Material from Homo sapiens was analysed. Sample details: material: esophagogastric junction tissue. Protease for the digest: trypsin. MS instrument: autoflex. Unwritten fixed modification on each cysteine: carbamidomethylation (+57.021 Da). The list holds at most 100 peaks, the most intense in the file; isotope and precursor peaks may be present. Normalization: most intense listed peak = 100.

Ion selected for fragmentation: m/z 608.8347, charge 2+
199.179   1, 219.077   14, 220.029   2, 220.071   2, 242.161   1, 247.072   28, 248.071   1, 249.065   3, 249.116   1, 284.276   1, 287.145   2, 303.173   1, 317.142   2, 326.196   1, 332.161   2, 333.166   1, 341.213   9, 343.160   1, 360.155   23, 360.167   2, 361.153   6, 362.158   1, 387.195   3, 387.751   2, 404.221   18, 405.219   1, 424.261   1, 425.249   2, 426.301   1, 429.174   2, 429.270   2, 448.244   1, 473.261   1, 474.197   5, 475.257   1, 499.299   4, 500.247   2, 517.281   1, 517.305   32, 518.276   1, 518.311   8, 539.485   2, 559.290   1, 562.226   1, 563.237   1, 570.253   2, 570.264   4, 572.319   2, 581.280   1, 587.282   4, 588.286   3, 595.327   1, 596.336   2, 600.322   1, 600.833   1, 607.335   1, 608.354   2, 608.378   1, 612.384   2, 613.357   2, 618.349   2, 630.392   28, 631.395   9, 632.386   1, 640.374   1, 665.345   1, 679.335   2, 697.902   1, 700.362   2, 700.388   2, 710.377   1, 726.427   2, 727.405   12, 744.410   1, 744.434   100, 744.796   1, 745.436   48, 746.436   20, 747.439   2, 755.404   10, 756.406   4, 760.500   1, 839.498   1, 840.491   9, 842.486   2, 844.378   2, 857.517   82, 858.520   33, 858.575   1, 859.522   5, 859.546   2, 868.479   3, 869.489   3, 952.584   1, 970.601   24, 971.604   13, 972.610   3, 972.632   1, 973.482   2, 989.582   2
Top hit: DMLINILTQR - 99%
Formula: C52H93N15O16S; Monoisotopic mass: 1215.6645 Da; Precursor error: -8.0 ppm; Share of listed intensity explained: 82%; Cleavages seen: 7 of 9; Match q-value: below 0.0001; Protein: Annexin A10 (ANXA10, Q9UJ72); Location: 38-47; Neutral mass: 1215.655 Da
Fragment annotation:
mz,ion
744.43,y6
857.52,y7
745.44,y6 M+1
858.52,y7 M+1
517.31,y4
247.07,b2
630.39,y5
970.60,y8
360.16,b3
746.44,y6 M+2
404.22,y3
219.08,a2
971.60,y8 M+1
727.41,y6-NH3
631.40,y5 M+1
341.21,int(LIN)
840.49,y7-NH3
518.31,y4 M+1
859.52,y7 M+2
499.30,y4-H2O
570.26,b5-NH3
587.28,b5
387.20,y3-NH3
972.61,y8 M+2
726.43,y6-H2O
429.27,y7++
747.44,y6 M+3
613.36,y5-NH3
332.16,a3
612.38,y5-H2O
700.36,b6
559.29,a5
600.32,prec-NH3++
952.58,y8-H2O
303.17,y2
839.50,y7-H2O